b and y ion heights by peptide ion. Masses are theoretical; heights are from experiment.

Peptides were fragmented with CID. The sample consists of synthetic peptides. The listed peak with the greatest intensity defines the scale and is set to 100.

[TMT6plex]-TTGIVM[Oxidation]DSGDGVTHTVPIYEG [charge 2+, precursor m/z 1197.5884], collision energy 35
(368.1452,8) (y3)
(432.2656,4) (b2)
(489.2870,12) (b3)
(578.2820,96) (y5)
(602.3711,31) (b4)
(677.3505,16) (y6)
(701.4395,33) (b5)
(716.3412,2) (y14^2)
(778.3981,6) (y7)
(808.8930,41) (b14^2)
(848.4749,12) (b6)
(859.4169,84) (b15^2)
(908.9510,100) (b16^2)
(915.4570,20) (y8)
(953.4485,2) (y18^2)
(957.4774,12) (b17^2)
(963.5018,92) (b7)
(981.9593,24) (y19^2)
(1014.0195,59) (b18^2)
(1016.5048,22) (y9)
(1032.4832,4) (y20^2)
(1050.5339,14) (b8)
(1095.5511,35) (b19^2)
(1107.5553,8) (b9)
(1115.5731,6) (y10)
(1160.0724,71) (b20^2)
(1172.5946,71) (y11)
(1222.5823,98) (b10)
(1279.6038,10) (b11)
(1287.6216,6) (y12)
(1344.6431,6) (y13)
(1378.6721,45) (b12)
(1431.6750,61) (y14)
(1479.7198,24) (b13)
(1546.7020,6) (y15)
(1616.7788,18) (b14)
(1693.7374,6) (y16)
(1717.8264,14) (b15)
(1792.8058,6) (y17)
(1816.8949,75) (b16)
(1962.9114,2) (y19)

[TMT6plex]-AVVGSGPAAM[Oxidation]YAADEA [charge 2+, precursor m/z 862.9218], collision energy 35
(301.2073,14) (b1)
(334.1245,4) (y3)
(400.2757,45) (b2)
(405.1616,10) (y4)
(476.1987,10) (y5)
(499.3441,100) (b3)
(556.3656,16) (b4)
(639.2620,43) (y6)
(643.3976,46) (b5)
(700.4191,35) (b6)
(786.2974,41) (y7)
(797.4719,2) (b7)
(868.5090,12) (b8)
(939.5461,65) (b9)
(1025.4244,18) (y10)
(1082.4459,25) (y11)
(1086.5815,79) (b10)
(1169.4779,7) (y12)
(1226.4994,45) (y13)
(1249.6448,43) (b11)
(1320.6819,46) (b12)
(1325.5677,22) (y14)
(1391.7190,33) (b13)
(1424.6362,7) (y15)
(1506.7460,9) (b14)

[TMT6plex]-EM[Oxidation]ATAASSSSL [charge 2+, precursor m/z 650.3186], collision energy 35
(219.1339,8) (y2)
(306.1660,8) (y3)
(359.2128,4) (b1)
(393.1980,12) (y4)
(480.2300,58) (y5)
(506.2482,4) (b2)
(551.2672,19) (y6)
(577.2853,15) (b3)
(622.3043,12) (y7)
(678.3330,19) (b4)
(723.3519,8) (y8)
(749.3701,42) (b5)
(794.3890,4) (y9)
(820.4072,100) (b6)
(907.4393,50) (b7)
(941.4244,4) (y10)
(994.4713,35) (b8)
(1081.5033,23) (b9)

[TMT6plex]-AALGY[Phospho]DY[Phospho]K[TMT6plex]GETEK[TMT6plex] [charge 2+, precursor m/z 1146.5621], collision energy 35
(372.2444,15) (b2)
(376.2757,45) (y1)
(485.3285,31) (b3)
(505.3183,19) (y2)
(542.3500,19) (b4)
(575.3476,19) (y6^2)
(606.3660,14) (y3)
(696.8624,5) (y7^2)
(735.4086,5) (y4)
(750.8507,11) (b8^2)
(754.3759,6) (y8^2)
(779.3615,5) (b9^2)
(785.3796,12) (b5)
(792.4301,28) (y5)
(843.8828,15) (b10^2)
(875.8907,10) (y9^2)
(894.4066,9) (b11^2)
(900.4066,100) (b6)
(904.4015,9) (y10^2)
(958.9279,20) (b12^2)
(960.9435,23) (y11^2)
(996.4621,31) (y12^2)
(1392.7177,73) (y7)
(1500.6941,13) (b8)
(1507.7445,3) (y8)
(1557.7156,4) (b9)
(1686.7582,19) (b10)
(1750.7742,2) (y9)
(1807.7957,14) (y10)
(1916.8484,9) (b12)
(1920.8798,4) (y11)
(1991.9169,2) (y12)

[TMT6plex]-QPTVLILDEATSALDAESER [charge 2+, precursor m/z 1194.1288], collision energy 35
(358.2288,41) (b1)
(391.1936,11) (y3)
(455.2816,4) (b2)
(520.2361,4) (y4)
(539.7542,2) (y10^2)
(556.3292,21) (b3)
(591.2733,100) (y5)
(655.3976,45) (b4)
(697.3075,2) (y13^2)
(706.3002,17) (y6)
(753.8495,3) (y14^2)
(768.4817,65) (b5)
(810.3916,2) (y15^2)
(819.3843,13) (y7)
(866.9336,3) (y16^2)
(881.5658,61) (b6)
(890.4214,18) (y8)
(916.4678,6) (y17^2)
(966.9916,3) (y18^2)
(977.4534,23) (y9)
(994.6498,31) (b7)
(1015.5181,4) (y19^2)
(1078.5011,27) (y10)
(1109.6768,96) (b8)
(1149.5382,44) (y11)
(1238.7194,19) (b9)
(1278.5808,93) (y12)
(1309.7565,17) (b10)
(1393.6078,44) (y13)
(1410.8042,12) (b11)
(1497.8362,5) (b12)
(1506.6918,61) (y14)
(1568.8733,5) (b13)
(1619.7759,42) (y15)
(1681.9574,12) (b14)
(1732.8600,41) (y16)
(1796.9843,49) (b15)
(1831.9283,9) (y17)
(1868.0215,3) (b16)
(1932.9761,5) (y18)
(1997.0640,7) (b17)

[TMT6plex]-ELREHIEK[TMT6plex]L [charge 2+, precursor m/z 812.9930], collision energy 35
(359.2128,6) (b1)
(472.2969,2) (b2)
(489.3598,23) (y2)
(568.8167,7) (b7^2)
(577.3481,8) (y7^2)
(618.4024,11) (y3)
(628.3979,8) (b3)
(633.8902,100) (y8^2)
(731.4865,9) (y4)
(747.4457,24) (b8^2)
(757.4406,12) (b4)
(868.5453,16) (y5)
(894.4995,6) (b5)
(997.5880,10) (y6)
(1007.5836,6) (b6)
(1136.6261,23) (b7)
(1153.6891,3) (y7)
(1266.7732,4) (y8)

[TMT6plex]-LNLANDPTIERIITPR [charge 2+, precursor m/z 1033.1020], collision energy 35
(343.2543,1) (b1)
(457.2972,3) (b2)
(570.3813,4) (b3)
(598.3615,6) (y10^2)
(599.3875,2) (y5)
(641.4184,3) (b4)
(755.4613,7) (b5)
(846.9959,1) (b13^2)
(870.4882,100) (b6)
(897.5198,2) (b14^2)
(946.0461,1) (b15^2)
(1195.7157,68) (y10)
(1310.7153,3) (b10)

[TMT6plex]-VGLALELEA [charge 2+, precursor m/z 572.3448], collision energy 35
(219.0975,13) (y2)
(332.1816,20) (y3)
(461.2242,20) (y4)
(499.3441,27) (b3)
(683.4653,47) (b5)
(812.5079,93) (b6)
(925.5920,100) (b7)

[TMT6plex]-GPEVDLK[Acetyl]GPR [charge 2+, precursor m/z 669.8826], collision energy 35
(272.1717,1) (y2)
(287.1917,7) (b1)
(329.1932,2) (y3)
(499.2987,3) (y4)
(513.2870,15) (b3)
(612.3828,100) (y5)
(727.3824,84) (b5)
(826.4781,13) (y7)
(840.4664,6) (b6)
(1010.5720,15) (b7)
(1052.5735,12) (y9)
(1067.5934,8) (b8)
(1164.6462,2) (b9)

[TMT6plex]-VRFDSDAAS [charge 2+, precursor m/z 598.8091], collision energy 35
(329.2386,1) (b1)
(374.2212,39) (b4^2)
(417.7372,4) (b5^2)
(475.2507,100) (b6^2)
(485.3397,1) (b2)
(510.7692,29) (b7^2)
(546.2878,69) (b8^2)
(565.2100,1) (y6)
(747.4351,1) (b4)
(868.3795,1) (y8)
(949.4941,3) (b6)
(1020.5312,5) (b7)
(1091.5682,1) (b8)

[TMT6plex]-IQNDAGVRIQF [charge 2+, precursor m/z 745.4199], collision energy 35
(343.2543,11) (b1)
(471.3128,7) (b2)
(542.3090,20) (b8^2)
(563.3300,5) (y4)
(585.3558,7) (b3)
(598.8511,4) (b9^2)
(662.3984,19) (y5)
(700.3827,100) (b4)
(719.4199,5) (y6)
(771.4199,7) (b5)
(790.4570,97) (y7)
(828.4413,12) (b6)
(905.4839,5) (y8)
(927.5097,11) (b7)
(1019.5269,8) (y9)
(1083.6108,1) (b8)
(1147.5854,16) (y10)

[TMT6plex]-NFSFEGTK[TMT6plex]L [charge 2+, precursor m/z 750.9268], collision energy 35
(344.2131,27) (b1)
(462.2736,1) (y6^2)
(489.3598,16) (y2)
(491.2816,28) (b2)
(505.7896,1) (y7^2)
(578.3136,25) (b3)
(579.3239,7) (y8^2)
(590.4075,7) (y3)
(647.4290,69) (y4)
(685.3795,100) (b8^2)
(725.3820,16) (b4)
(776.4716,24) (y5)
(854.4246,52) (b5)
(911.4460,9) (b6)
(923.5400,25) (y6)
(1010.5720,48) (y7)
(1012.4937,13) (b7)
(1157.6404,29) (y8)